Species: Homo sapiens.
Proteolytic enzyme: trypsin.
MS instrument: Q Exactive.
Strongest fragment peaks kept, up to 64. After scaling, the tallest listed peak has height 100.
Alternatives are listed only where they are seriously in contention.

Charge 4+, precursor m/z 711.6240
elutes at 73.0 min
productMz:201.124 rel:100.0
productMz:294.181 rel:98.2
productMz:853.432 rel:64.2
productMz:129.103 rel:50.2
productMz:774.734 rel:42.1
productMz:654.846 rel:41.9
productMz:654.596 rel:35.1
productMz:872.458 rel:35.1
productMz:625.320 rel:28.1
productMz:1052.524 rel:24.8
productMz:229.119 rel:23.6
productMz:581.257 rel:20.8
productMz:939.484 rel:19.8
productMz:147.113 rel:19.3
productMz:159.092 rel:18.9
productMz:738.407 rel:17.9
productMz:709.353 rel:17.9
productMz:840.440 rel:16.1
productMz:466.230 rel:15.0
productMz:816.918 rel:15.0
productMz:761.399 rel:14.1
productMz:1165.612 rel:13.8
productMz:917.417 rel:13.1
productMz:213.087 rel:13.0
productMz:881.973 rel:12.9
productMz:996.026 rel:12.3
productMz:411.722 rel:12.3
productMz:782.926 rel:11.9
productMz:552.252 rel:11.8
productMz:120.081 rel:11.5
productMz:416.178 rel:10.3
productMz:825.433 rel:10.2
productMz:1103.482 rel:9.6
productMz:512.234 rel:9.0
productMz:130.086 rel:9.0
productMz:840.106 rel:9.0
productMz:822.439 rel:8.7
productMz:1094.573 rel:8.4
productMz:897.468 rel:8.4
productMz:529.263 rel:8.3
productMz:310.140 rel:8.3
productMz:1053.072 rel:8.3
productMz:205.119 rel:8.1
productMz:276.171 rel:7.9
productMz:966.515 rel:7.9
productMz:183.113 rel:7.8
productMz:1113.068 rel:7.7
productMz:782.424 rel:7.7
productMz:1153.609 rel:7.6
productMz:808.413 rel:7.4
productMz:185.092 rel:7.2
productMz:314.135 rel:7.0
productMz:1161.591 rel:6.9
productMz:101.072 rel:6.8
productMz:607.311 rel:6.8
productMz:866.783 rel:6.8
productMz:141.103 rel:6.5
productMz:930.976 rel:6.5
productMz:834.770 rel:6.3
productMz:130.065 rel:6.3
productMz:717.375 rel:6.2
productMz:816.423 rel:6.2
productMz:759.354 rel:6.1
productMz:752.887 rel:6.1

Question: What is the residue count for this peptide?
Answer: Residue count: 25.

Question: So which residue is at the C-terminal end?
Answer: Lysine, K.

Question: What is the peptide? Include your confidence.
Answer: DLPPDTTLLDLQNNKITEIKDGDFK (0.99)

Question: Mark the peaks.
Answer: a2 201.12, y2 294.18, b8 853.43, y1-H2O 129.10, y23^4+ isotope 654.85, y23^4+ 654.60, y23^3+ 872.46, internal-PPDTTL 625.32, y9 1052.52, b2 229.12, y5 581.26, y16^2+ 939.48, y1 147.11, y6 709.35, y22^3+ isotope 840.44, y4 466.23, y14-NH3^2+ 816.92, y13^2+ 761.40, y10 1165.61, internal-PD 213.09, y15^2+ 881.97, y17^2+ 996.03, y7^2+ 411.72, imm F 120.08, internal-KDGD 416.18, y14^2+ 825.43, internal-PPDTT 512.23, y1-NH3 130.09, y22^3+ 840.11, y7 822.44, y19-NH3^2+ 1094.57, internal-PPD 310.14, y2-H2O 276.17, b9 966.52, y20^2+ 1153.61, internal-PD-CO 185.09, internal-PDT 314.14, imm Q 101.07, y16-NH3^2+ 930.98, y14-H2O^2+ 816.42, y13-NH3^2+ 752.89